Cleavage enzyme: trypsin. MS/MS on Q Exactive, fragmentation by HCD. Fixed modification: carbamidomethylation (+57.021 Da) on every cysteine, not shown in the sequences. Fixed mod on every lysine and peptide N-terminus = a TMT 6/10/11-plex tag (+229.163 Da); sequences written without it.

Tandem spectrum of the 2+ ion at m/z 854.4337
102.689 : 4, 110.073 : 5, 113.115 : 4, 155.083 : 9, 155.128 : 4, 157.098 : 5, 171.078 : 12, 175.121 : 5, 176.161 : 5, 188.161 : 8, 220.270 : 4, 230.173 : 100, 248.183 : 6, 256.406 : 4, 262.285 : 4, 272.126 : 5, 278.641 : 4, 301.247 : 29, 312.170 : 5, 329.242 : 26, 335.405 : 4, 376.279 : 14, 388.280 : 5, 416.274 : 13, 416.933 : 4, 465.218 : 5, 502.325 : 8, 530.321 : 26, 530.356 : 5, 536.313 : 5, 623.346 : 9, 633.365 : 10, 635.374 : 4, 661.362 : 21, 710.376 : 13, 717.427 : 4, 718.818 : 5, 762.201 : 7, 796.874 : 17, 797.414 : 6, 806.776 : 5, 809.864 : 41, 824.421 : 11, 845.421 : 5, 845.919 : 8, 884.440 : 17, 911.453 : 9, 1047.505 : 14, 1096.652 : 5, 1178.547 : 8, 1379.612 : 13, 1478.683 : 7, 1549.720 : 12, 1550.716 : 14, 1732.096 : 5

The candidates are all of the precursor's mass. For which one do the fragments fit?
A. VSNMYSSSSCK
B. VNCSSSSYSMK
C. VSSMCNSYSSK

Option A, VSNMYSSSSCK.

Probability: 99%
Peaks accounted for:
  230.173 whole tag
  301.247 a1
  329.242 b1
  376.279 y1
  388.280 a2
  416.274 b2
  502.325 a3
  530.321 b3
  536.313 y2
  623.346 y3
  633.365 a4
  661.362 b4
  710.376 y4
  797.414 y5
  824.421 b5
  845.421 precursor-H2O^2
  845.919 precursor-NH3^2
  884.440 y6
  911.453 b6
  1047.505 y7
  1178.547 y8
  1379.612 y10